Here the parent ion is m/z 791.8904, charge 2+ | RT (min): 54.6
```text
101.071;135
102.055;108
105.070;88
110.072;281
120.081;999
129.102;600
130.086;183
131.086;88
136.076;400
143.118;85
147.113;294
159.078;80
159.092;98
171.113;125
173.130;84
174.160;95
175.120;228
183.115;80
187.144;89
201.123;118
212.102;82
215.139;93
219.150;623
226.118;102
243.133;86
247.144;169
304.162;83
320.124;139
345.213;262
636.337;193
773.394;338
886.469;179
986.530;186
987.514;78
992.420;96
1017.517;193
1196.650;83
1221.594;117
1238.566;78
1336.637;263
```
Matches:
1. FVDGFMIHSGFPTK (firm, 99%)
Elemental formula: C75H107N17O19S
Calculated monoisotopic mass: 1581.7650 Da
Intensity explained: 60%
Bond coverage: 6 of 13
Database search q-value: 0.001
Precursor neutral mass: 1581.766 Da
Annotation: 147.113: y1 | 345.213: y3 | 636.337: y6 | 773.394: y7 | 1017.517: y9 | 1336.637: y12 | 247.144: b2 | 1238.566: b11 | 129.102: y1-H2O | 130.086: y1-NH3 | 219.150: a2 | 320.124: internal DGF | 110.072: Imm-H | 120.081: Imm-F

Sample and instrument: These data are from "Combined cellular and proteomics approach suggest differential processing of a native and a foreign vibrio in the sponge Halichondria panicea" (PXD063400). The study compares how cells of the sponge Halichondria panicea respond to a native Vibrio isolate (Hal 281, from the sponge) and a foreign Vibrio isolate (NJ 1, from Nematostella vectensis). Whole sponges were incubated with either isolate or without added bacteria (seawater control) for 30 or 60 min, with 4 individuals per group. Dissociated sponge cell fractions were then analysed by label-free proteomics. The sample: organism: Halichondria panicea; material: dissociated sponge cells. The peptides come from proteins digested with trypsin. Fragment spectra were generated by HCD and measured on Q Exactive Plus.